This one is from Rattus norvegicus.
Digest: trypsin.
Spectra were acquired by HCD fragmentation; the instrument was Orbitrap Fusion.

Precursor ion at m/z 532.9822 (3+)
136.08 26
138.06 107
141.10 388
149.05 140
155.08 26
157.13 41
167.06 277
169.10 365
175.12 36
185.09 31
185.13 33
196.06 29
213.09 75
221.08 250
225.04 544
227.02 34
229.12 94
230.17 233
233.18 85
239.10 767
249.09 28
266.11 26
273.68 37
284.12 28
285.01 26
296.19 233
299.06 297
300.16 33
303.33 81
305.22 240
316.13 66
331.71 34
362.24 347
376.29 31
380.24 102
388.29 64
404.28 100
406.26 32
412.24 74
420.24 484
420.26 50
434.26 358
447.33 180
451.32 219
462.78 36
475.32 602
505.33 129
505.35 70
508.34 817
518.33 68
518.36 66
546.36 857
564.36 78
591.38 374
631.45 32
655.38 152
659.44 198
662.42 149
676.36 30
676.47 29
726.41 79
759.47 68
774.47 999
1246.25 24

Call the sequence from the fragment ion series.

The 3+ precursor at m/z 532.9822 corresponds to a neutral mass of 1595.925 Da.

Reading the y ions from the C-terminus, with water plus a proton (19.018) as the start:
y1 451.32: +432.30 = K(+304.21)
y2 508.34: +57.02 = G
y3 655.38: +147.04 = M(+15.99)
y4 726.41: +71.03 = A
Difference between MH+ and the last y ion: 870.52 = residues not identified by this step

b series read N-terminus first; origin at a proton (1.007):
b1 362.24: +361.23 = G with the terminal +304.21
b2 475.32: +113.08 = L/I
b3 546.36: +71.04 = A
b4 659.44: +113.08 = L/I
b5 774.47: +115.03 = D

Joining the ladders at b 774.47 and y 726.41: 97.06 = P

We match the spectrum to (+304.21)-GIALDPAM(+15.99)GK(+304.21), calculated mass 1595.920 Da. These steps cannot tell L from I.

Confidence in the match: 0.99
Labelled peaks: int(DPA) at 284.12 | int(ALD) at 300.16 | tag ion at 305.22 | int(PAM(+15.99)) at 316.13 | b1 at 362.24 | y5-CH4SO²⁺ at 380.24 | y5²⁺ at 412.24 | a2 at 447.33 | y1 at 451.32 | b2 at 475.32 | y2 at 508.34 | a3 at 518.36 | b3 at 546.36 | y3-CH4SO at 591.38 | a4 at 631.45 | y3 at 655.38 | b4 at 659.44 | y4-CH4SO at 662.42 | y4 at 726.41 | y5-CH4SO at 759.47 | b5 at 774.47